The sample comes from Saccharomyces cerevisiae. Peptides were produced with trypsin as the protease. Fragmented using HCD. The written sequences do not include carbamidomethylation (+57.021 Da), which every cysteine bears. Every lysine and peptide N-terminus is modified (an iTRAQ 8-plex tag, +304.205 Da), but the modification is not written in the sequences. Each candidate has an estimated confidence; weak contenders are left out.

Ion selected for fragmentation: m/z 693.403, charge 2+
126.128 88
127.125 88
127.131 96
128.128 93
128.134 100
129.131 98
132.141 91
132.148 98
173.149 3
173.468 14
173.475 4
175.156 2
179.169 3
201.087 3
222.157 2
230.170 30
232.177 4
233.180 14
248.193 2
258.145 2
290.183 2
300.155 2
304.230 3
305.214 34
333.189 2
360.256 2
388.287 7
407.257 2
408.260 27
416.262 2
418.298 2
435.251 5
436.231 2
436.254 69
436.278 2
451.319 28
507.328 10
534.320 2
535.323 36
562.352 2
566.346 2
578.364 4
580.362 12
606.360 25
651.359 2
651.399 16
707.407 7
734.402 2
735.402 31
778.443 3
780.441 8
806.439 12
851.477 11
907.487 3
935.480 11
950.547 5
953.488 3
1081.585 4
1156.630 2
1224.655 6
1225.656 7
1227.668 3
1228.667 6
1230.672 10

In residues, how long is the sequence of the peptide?
7 amino acid residues.

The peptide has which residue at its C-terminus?
Lysine [K].

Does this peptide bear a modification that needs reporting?
No, there is none to report.

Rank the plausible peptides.
MVAEAEK (99%)

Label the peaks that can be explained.
451.319 -> y1, 580.362 -> y2, 651.399 -> y3, 780.441 -> y4, 851.477 -> y5, 950.547 -> y6, 436.254 -> b1, 535.323 -> b2, 606.360 -> b3, 735.402 -> b4, 806.439 -> b5, 935.480 -> b6, 562.352 -> y2-H2O, 408.260 -> a1, 507.328 -> a2, 578.364 -> a3, 707.407 -> a4, 778.443 -> a5, 907.487 -> a6, 300.155 -> internal-VAE, 305.214 -> whole tag

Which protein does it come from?
Heat shock protein SSA1 (SSA1, P10591), residues 515 to 521 (not unique: other genes encoding it, 2).

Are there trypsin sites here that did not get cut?
No.

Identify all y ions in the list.
y1, y2, y3, y4, y5 and y6.